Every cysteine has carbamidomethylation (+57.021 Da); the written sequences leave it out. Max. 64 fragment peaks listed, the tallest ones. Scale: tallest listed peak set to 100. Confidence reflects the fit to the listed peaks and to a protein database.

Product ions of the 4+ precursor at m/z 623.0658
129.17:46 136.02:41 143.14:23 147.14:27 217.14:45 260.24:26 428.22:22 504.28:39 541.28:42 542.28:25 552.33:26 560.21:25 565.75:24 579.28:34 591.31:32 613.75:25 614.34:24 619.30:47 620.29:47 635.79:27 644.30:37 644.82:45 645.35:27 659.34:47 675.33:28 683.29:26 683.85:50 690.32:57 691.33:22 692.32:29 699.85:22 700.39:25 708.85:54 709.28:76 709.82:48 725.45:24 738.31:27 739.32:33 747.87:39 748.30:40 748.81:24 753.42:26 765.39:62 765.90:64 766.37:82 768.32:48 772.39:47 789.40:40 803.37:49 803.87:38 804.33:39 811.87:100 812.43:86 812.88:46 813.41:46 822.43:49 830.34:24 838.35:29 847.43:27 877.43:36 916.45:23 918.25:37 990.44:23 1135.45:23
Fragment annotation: 147.14 y1, 260.24 y2, 541.28 y5, 753.42 y7, 916.45 y8, 644.82 y11²⁺, 708.85 y12²⁺, 765.39 y13²⁺, 822.43 y14²⁺, 428.22 b4, 591.31 b5, 847.43 b7, 129.17 y1-H2O, 699.85 y12-H2O²⁺, 830.34 b7-NH3, 136.02 immonium Y
Proposed sequence: LAENYQQLIETNRYPDGSHLK (0.99)
Calculated mass: 2488.2347 Da
Precursor mass error: -0.2 ppm
Intensity explained: 23%
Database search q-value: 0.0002
Measured neutral mass: 2488.234 Da

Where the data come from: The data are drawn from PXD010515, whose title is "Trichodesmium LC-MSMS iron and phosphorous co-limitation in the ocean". This sample is of Trichodesmium erythraeum IMS101 origin. Sample conditions: strain: IMS101. The digestion used trypsin. The mass spectrometer was Orbitrap Fusion. Fragment tolerance: 0.5 m/z.